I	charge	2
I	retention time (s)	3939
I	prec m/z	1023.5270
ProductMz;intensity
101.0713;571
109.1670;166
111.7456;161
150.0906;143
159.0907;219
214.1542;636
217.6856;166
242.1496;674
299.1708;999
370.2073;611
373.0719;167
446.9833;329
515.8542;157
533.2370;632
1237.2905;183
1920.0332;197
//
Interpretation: [Carbamidomethyl]-AIGAVPLIQGEYMIPC[Carbamidomethyl]EK
Chance of being right: 0.40
Precursor neutral mass: 2045.039 Da
Annotation:
mz,ion
533.24,y4
242.15,b2
299.17,b3
370.21,b4
101.07,a1
214.15,a2

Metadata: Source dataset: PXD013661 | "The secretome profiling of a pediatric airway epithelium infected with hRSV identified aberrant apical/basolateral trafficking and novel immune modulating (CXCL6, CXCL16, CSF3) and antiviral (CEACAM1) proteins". Material from Homo sapiens was analysed. Sample conditions: material: well-differentiated pediatric bronchial epithelial cell culture secretome; time: 96 hours post-infection. For digestion, trypsin was used. These are HCD spectra acquired on Q Exactive.